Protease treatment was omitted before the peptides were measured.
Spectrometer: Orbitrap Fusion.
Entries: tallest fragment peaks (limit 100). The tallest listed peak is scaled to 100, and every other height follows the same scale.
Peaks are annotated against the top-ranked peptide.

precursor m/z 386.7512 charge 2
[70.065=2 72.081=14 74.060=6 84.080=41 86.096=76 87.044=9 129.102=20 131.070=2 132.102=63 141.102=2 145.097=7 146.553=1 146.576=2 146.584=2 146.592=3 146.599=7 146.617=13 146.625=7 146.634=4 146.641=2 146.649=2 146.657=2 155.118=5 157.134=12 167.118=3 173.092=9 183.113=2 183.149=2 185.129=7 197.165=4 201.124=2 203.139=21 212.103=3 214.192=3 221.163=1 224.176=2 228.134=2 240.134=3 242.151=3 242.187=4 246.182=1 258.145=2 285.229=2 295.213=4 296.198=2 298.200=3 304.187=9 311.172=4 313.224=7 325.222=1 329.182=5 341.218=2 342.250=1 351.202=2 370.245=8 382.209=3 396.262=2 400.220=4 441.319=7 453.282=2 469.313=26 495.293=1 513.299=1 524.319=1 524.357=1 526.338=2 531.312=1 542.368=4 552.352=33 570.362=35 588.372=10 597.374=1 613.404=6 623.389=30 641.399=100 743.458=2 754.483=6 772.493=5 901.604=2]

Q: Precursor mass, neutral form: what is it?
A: With 1.00728 as the proton mass, (m/z − 1.00728) × 2 = 771.488 Da.

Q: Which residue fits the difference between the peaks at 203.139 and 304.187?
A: The residue matching the gap of 101.048 is threonine (T), residue mass 101.048.

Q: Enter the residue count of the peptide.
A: The peptide is 8 residues long.

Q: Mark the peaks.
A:
m/z 132.10: y1
m/z 203.14: y2
m/z 304.19: y3
m/z 531.31: y6
m/z 242.19: b2
m/z 313.22: b3
m/z 370.25: b4
m/z 469.31: b5
m/z 570.36: b6
m/z 641.40: b7
m/z 185.13: y2-H2O
m/z 513.30: y6-H2O
m/z 224.18: b2-H2O
m/z 295.21: b3-H2O
m/z 296.20: b3-NH3
m/z 552.35: b6-H2O
m/z 623.39: b7-H2O
m/z 214.19: a2
m/z 285.23: a3
m/z 342.25: a4
m/z 441.32: a5
m/z 542.37: a6
m/z 613.40: a7
m/z 772.49: prec
m/z 145.10: int(TA-CO)
m/z 173.09: int(TA)
m/z 183.11: int(VT-H2O)
m/z 201.12: int(VT)
m/z 228.13: int(AGV)
m/z 240.13: int(GVT-H2O)
m/z 242.15: int(LAG)
m/z 258.15: int(GVT)
m/z 329.18: int(AGVT)
m/z 341.22: int(LAGV)
m/z 72.08: V immonium
m/z 74.06: T immonium
m/z 84.08: K-NH3 immonium
m/z 86.10: L/I immonium

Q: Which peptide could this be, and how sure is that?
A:
1) KLAGVTAL: 99%

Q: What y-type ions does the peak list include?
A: y1, y2, y3 and y6.